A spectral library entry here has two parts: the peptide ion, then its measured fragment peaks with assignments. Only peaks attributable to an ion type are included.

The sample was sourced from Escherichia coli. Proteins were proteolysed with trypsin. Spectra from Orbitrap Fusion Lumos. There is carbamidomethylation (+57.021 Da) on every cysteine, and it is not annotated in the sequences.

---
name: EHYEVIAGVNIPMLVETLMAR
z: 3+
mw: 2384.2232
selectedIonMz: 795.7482
data:
- [201.105, 9, "int. PM-CO"]
- [229.100, 10, "int. PM"]
- [267.109, 7, "b2"]
- [271.140, 6, "int. GVN"]
- [342.185, 6, "int. IPM"]
- [377.196, 6, "y3"]
- [392.181, 6, "int. YEV"]
- [430.173, 7, "b3"]
- [541.204, 5, "b4-H2O"]
- [559.214, 10, "b4"]
- [580.811, 9, "y10^2"]
- [591.328, 10, "y5"]
- [640.274, 7, "b5-H2O"]
- [658.283, 17, "b5"]
- [671.341, 5, "int. PMLVET"]
- [720.371, 19, "y6"]
- [771.367, 14, "b6"]
- [819.438, 20, "y7"]
- [842.405, 9, "b7"]
- [899.424, 26, "b8"]
- [932.523, 16, "y8"]
- [998.493, 13, "b9"]
- [1063.563, 12, "y9"]
- [1112.537, 16, "b10"]
- [1160.616, 100, "y10"]
Match confidence: 0.99

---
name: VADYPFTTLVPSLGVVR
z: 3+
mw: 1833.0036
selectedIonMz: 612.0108
data:
- [171.113, 6, "b2"]
- [175.119, 8, "y1"]
- [185.092, 4, "int. PS"]
- [201.123, 4, "int. SL"]
- [215.139, 3, "int. TL"]
- [274.187, 8, "y2"]
- [286.139, 5, "b3"]
- [364.227, 24, "y7^2"]
- [430.277, 10, "y4"]
- [543.361, 7, "y5"]
- [546.255, 5, "b5"]
- [560.307, 4, "int. PFTTL"]
- [630.392, 14, "y6"]
- [709.434, 3, "y7-H2O"]
- [727.445, 100, "y7"]
- [826.513, 8, "y8"]
- [877.408, 9, "b8-H2O"]
- [895.420, 5, "b8"]
- [939.599, 3, "y9"]
- [1008.503, 4, "b9"]
Match confidence: 0.99

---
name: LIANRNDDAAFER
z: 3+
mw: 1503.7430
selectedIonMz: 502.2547
data:
- [159.077, 5, "int. DA-CO"]
- [175.119, 8, "y1"]
- [187.071, 4, "int. DA"]
- [199.181, 33, "a2"]
- [227.176, 6, "b2"]
- [304.162, 2, "y2"]
- [342.189, 1, "int. ANR"]
- [434.204, 1, "y3-NH3"]
- [451.230, 5, "y3"]
- [522.267, 5, "y4"]
- [547.256, 1, "y9^2"]
- [593.304, 12, "y5"]
- [595.763, 2, "y10-NH3^2"]
- [604.276, 7, "y10^2"]
- [630.790, 3, "y11-H2O^2"]
- [631.283, 5, "y11-NH3^2"]
- [639.795, 100, "y11^2"]
- [687.827, 2, "y12-NH3^2"]
- [696.337, 27, "y12^2"]
- [708.331, 6, "y6"]
- [823.358, 1, "y7"]
- [912.453, 1, "b8"]
- [937.401, 3, "y8"]
- [1076.476, 2, "y9-NH3"]
Match confidence: 0.99